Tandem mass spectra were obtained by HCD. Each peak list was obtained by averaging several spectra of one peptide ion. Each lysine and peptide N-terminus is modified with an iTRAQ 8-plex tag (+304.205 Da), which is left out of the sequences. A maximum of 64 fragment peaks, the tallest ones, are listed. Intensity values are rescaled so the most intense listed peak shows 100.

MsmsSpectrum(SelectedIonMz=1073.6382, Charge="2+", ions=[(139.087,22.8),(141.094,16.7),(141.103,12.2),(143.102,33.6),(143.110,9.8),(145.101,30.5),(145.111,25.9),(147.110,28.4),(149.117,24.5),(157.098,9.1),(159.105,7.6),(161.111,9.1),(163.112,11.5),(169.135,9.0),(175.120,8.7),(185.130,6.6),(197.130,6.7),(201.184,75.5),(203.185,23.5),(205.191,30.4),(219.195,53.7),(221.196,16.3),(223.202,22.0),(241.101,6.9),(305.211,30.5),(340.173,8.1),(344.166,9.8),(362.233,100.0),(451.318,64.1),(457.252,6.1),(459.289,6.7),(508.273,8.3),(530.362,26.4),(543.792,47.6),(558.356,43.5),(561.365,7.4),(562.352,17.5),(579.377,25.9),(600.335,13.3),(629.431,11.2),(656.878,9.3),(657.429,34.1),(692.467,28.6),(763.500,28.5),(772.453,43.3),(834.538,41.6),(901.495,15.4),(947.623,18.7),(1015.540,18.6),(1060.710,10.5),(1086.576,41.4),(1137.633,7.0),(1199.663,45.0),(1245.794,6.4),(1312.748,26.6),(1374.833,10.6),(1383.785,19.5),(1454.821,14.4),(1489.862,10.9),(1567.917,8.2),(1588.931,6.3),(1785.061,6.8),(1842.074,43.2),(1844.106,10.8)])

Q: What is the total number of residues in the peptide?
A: Peptide length = 15 residues.

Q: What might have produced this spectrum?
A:
#1 GPVVDENALIAALQK	99%

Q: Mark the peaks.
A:
ion	m/z
internal-PV-CO	169.135
internal-AL	185.130
internal-PV	197.130
tag ion	305.211
b1	362.233
y1	451.318
b2	459.289
a3	530.362
b3	558.356
y2-H2O	561.365
y2-NH3	562.352
y2	579.377
a4	629.431
b4	657.429
y3	692.467
y4	763.500
b5	772.453
y5	834.538
b6	901.495
y6	947.623
b7	1015.540
y7	1060.710
b8	1086.576
b9	1199.663
y9	1245.794
b10	1312.748
y10	1374.833
b11	1383.785
b12	1454.821
y11	1489.862
b13	1567.917
y12	1588.931
y14	1785.061

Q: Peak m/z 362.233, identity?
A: The signal at m/z 362.233 corresponds to b1, namely the first residue (G), charge 1+.